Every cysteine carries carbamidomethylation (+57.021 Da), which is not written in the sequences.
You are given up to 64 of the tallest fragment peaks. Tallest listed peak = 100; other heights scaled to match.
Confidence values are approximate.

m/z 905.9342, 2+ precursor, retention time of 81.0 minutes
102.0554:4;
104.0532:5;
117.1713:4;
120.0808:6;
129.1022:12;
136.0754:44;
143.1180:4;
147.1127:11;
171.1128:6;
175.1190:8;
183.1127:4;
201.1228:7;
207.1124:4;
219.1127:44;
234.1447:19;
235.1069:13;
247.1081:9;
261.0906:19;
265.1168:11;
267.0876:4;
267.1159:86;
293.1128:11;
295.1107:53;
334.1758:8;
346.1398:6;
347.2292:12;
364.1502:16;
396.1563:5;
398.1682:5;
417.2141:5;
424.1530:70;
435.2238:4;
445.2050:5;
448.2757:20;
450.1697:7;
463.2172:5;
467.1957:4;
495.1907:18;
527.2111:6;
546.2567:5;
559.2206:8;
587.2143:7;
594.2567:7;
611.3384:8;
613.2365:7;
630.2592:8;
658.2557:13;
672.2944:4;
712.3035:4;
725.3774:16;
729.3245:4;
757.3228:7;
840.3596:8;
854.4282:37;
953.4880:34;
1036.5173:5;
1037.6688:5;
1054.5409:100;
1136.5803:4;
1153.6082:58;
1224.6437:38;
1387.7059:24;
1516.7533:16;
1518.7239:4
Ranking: {"YMEYAVTVENYTLSK": "99%"}
Modifications: none
Precursor error: +2.4 ppm
Intensity explained: 86%
Backbone bonds with an ion: 13 of 14
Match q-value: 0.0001
Matched peaks: 147.1127 y1 | 234.1447 y2 | 347.2292 y3 | 448.2757 y4 | 611.3384 y5 | 725.3774 y6 | 854.4282 y7 | 953.4880 y8 | 1054.5409 y9 | 1153.6082 y10 | 1224.6437 y11 | 1387.7059 y12 | 1516.7533 y13 | 295.1107 b2 | 424.1530 b3 | 587.2143 b4 | 658.2557 b5 | 757.3228 b6 | 129.1022 y1-H2O | 1136.5803 y10-NH3 | 840.3596 b7-H2O | 267.1159 a2 | 396.1563 a3 | 559.2206 a4 | 630.2592 a5 | 729.3245 a6 | 143.1180 int AV-CO | 171.1128 int AV | 183.1127 int VT-H2O | 201.1228 int VT | 207.1124 int YA-CO | 235.1069 int YA | 247.1081 int YT-H2O | 261.0906 int ME | 265.1168 int YT | 293.1128 int EY | 334.1758 int YAV | 346.1398 int EYA-H2O | 364.1502 int EYA | 435.2238 int YAVT | 463.2172 int EYAV | 495.1907 int MEYA | 102.0554 immonium E | 104.0532 immonium M | 136.0754 immonium Y

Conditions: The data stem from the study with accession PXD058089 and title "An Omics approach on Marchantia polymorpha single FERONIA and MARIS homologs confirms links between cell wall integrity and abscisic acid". The biological source of the sample is Marchantia polymorpha. Conditions of this sample: run type: fraction series; material: thallus with rhizoids; pooled conditions: Tak-1, Tak-2, Mpfer-1, Mpmri-1; extract: strong cation exchange fractionation; fraction: SCX fraction 6. The proteins had been digested by trypsin. Recorded with HCD fragmentation (instrument: Q Exactive Plus).